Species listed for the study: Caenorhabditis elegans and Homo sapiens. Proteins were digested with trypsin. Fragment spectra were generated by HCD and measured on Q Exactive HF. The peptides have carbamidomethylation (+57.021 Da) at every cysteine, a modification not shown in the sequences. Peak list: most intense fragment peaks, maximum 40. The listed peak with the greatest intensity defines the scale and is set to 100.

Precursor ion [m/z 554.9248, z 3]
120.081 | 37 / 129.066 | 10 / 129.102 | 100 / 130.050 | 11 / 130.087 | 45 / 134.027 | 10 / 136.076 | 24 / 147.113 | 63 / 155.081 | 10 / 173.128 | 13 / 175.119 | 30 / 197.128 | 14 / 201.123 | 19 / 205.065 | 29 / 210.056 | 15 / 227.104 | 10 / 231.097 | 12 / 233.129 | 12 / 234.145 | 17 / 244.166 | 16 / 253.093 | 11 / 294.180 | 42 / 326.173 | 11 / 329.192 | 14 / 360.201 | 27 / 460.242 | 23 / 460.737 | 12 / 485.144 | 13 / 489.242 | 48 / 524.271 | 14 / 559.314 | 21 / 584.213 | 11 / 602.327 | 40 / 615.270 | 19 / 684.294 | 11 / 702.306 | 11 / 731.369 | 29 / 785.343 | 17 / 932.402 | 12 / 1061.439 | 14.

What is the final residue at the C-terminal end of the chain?
R, arginine.

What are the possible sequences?
EREAESTEELENAR
Confidence: firm, 99%
Next best: none

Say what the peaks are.
175.119 y1+, 360.201 y3+, 489.242 y4+, 602.327 y5+, 615.270 b5+, 684.294 b6-H2O+, 702.306 b6+, 731.369 y6+, 785.343 b7-H2O+, 932.402 b8+, 1061.439 b9+

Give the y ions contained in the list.
y1, y3, y4, y5 and y6.

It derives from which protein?
Structural maintenance of chromosomes protein 1 (him-1, O01789, Caenorhabditis elegans), residues 1056 to 1069.

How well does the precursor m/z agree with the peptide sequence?
A theoretical m/z of 554.9237 puts the error at +2.0 ppm.